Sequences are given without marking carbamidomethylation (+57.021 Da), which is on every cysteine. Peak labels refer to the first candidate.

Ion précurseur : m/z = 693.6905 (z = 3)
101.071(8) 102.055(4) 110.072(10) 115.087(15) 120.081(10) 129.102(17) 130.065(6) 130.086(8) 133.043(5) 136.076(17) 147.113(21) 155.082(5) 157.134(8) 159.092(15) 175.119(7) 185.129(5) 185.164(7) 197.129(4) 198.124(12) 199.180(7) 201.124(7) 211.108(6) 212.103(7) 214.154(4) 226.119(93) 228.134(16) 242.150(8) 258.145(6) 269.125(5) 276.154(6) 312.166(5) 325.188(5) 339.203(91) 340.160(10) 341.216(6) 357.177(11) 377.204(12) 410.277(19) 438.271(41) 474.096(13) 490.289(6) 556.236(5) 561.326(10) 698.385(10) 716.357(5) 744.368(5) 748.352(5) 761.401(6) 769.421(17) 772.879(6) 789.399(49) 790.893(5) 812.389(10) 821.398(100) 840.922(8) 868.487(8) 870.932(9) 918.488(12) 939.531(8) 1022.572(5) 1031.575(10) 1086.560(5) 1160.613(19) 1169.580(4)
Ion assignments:
147.113 y1
276.154 y2
377.204 y3
490.289 y4
561.326 y5
698.385 y6
769.421 y7
868.487 y8
939.531 y9
1086.560 y10
744.368 y15(2+)
772.879 y16(2+)
821.398 y17(2+)
870.932 y18(2+)
226.119 b2
339.203 b3
438.271 b4
129.102 y1-18
130.086 y1-17
258.145 y2-18
789.399 y17-64(2+)
812.389 y17-18(2+)
198.124 a2
410.277 a4
155.082 internal PG
157.134 internal AL-28
185.129 internal AL
197.129 internal VP
212.103 internal PGG
214.154 internal QL-28
242.150 internal QL
269.125 internal PGGG
340.160 internal PGGGA
341.216 internal QLV
101.071 Imm-Q
102.055 Imm-E
110.072 Imm-H
ID: PQLVPGGGASEM(+15.99)AVAHALTEK 99%
Modifications: oxidation on M12
Theoretical neutral mass: 2078.0466 Da
Backbone bonds with an ion: 15 of 20
From protein: T-complex protein 1 subunit gamma (CCT3, P49368)
Position in protein: 405-425

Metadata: This sample is of Homo sapiens origin. Experimental condition: material: cell line; strain: A2780. Fragmentation was done with HCD.